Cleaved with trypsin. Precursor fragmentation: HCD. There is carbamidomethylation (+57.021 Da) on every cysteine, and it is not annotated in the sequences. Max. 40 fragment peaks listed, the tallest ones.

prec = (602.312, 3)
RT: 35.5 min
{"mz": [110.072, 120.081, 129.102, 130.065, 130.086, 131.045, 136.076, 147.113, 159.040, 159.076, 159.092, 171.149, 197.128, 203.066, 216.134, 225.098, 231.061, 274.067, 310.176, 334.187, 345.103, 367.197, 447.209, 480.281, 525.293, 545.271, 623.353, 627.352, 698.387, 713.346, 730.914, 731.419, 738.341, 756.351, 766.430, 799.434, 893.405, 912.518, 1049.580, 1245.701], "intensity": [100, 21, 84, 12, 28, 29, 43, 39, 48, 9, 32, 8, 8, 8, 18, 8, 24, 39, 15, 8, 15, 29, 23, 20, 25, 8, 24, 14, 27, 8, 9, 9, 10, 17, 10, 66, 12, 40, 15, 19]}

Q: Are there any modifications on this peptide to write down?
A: Yes, namely carbamylation on the N-terminus.

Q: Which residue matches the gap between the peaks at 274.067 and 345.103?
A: The match is alanine (A): gap 71.036, residue mass 71.037.

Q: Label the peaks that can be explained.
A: imm(H) = 110.072, y1-18 = 129.102, y7 = 799.434, b1 = 159.040, imm(Y) = 136.076, y8 = 912.518, b2 = 274.067, y1 = 147.113, y3 = 367.197, a1 = 131.045, y1-17 = 130.086, y6 = 698.387, y9^2 = 525.293, y11^2 = 623.353, b8^2 = 447.209, imm(F) = 120.081, y4 = 480.281, y11 = 1245.701, int(SK) = 216.134, b7 = 756.351, b3 = 345.103, y2 = 310.176, y9 = 1049.580, y5 = 627.352, b8 = 893.405, b7-18 = 738.341, y14^2 = 766.430, int(AS) = 159.076, y13^2 isotope = 731.419, y13^2 = 730.914, int(PVH) = 334.187, int(PV) = 197.128, b10-18^2 = 545.271

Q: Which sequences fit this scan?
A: (carb)-DDASKPVHLTAFLGYK, fairly confident

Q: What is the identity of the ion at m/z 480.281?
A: At m/z 480.281 the ion is y4, which denotes the last 4 residues (LGYK), charge 1+.

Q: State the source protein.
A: Large ribosomal subunit protein uL3 (Rpl3, P27659), residues 35 to 50.

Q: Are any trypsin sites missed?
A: Missed cleavages: none.

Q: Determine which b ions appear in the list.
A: b1, b2, b3, b7 and b8.